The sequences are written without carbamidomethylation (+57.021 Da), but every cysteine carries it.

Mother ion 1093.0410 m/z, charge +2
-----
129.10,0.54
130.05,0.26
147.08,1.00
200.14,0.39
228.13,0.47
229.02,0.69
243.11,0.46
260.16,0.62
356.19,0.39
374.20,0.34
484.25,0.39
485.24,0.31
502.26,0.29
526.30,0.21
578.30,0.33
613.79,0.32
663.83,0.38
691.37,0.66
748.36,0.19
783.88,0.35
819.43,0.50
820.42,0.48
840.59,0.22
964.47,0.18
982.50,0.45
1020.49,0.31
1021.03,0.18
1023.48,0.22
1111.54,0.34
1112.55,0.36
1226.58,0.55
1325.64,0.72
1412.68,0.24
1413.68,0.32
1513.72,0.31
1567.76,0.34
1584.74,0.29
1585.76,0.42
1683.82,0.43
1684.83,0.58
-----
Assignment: KYAGSALQYEDVSTAVQNLQ (99%)
Chemical formula: C95H149N25O34
Mass error: -1.1 ppm
Bonds covered: 14 of 19
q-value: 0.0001
Measured neutral mass: 2184.067 Da
Order not shown by the fragments: K1-A6
Explained peaks: y1-NH3 = 130.05, y1 = 147.08, internal VQ-CO = 200.14, internal VQ = 228.13, internal QN = 243.11, y2 = 260.16, y3-H2O = 356.19, y3 = 374.20, y4-H2O = 484.25, y4-NH3 = 485.24, y4 = 502.26, b6 = 578.30, b11²⁺ = 613.79, b7 = 691.37, b14-H2O²⁺ = 748.36, b15-H2O²⁺ = 783.88, b8 = 819.43, b9 = 982.50, b10 = 1111.54, b10 13C = 1112.55, b11 = 1226.58, b12 = 1325.64, b13 = 1412.68, b13 13C = 1413.68, b14 = 1513.72, b15 = 1584.74, b16 = 1683.82, b16 13C = 1684.83

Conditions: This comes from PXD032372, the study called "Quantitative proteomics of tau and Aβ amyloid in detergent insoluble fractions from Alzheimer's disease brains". The specimen is from Homo sapiens. Experimental condition: material: frontal cortex; clinical group: Alzheimer's disease. Enzyme used for proteolysis: Lys-N. Spectra were acquired by HCD fragmentation; the instrument was Orbitrap Eclipse.